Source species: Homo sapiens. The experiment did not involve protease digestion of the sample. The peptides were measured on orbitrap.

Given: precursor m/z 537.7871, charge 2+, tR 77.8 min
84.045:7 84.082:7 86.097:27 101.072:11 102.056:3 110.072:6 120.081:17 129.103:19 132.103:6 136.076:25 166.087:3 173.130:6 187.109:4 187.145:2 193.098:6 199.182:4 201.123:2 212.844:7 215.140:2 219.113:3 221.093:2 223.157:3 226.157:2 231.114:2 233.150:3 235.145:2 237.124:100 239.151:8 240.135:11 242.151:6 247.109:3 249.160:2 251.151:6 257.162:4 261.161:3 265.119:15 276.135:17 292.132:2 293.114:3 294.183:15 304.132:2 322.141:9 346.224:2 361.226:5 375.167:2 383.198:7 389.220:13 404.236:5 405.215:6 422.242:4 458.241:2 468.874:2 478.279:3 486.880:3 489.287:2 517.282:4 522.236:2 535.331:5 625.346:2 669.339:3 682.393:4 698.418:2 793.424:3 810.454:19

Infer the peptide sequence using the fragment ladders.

The uncharged mass of the precursor at m/z 537.7871 (2+) is 1073.560 Da.

The y series goes from the C-terminus, and its starting value is water plus a proton (19.018):
y1 166.087: +147.069 = F
y2 294.183: +128.096 = K
y3 422.242: +128.059 = Q
y4 535.331: +113.089 = L/I
y5 682.393: +147.062 = F
y 810.454: +128.061 = a gap that could be Q, or A + G
Beyond the last y ion, up to the whole peptide (MH+): 264.11 = a gap that could be T + Y

In the b series, reading runs from the N-terminus and begins at a proton (1.007):
b2 265.119: +264.112 = a gap that could be T + Y
b3 322.141: +57.022 = G

Between the cleavages of b 322.141 and y 682.393, by the precursor mass: 71.04 = A

Together the steps give <gap 264.112>GAFLQKF, with each open stretch written as its mass. Each L may be isoleucine.

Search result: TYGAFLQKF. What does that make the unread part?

The gap of 264.112 is TY, calculated 264.111.
Total: 1073.555 Da calculated, 1073.560 Da from the precursor.

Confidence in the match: confident
Interpreted peaks: a2 (237.12), Imm-L/I (86.10), Imm-Y (136.08), y7 (810.45), internal-GAF (276.14), Imm-F (120.08), b2 (265.12), y2 (294.18), internal-FLQ (389.22), Imm-Q (101.07), b3 (322.14), Imm-Q-NH3 (84.05), Imm-K-NH3 (84.08), internal-LQ (242.15), y3-NH3 (405.22), internal-YG-CO (193.10), y4 (535.33), y3 (422.24), y5 (682.39), internal-QK (257.16), internal-AF (219.11), b2-H2O (247.11), y1 (166.09), internal-FL (261.16), y7-NH3 (793.42), internal-YG (221.09), b3-H2O (304.13), internal-YGA (292.13), b4-H2O (375.17), b5-H2O (522.24)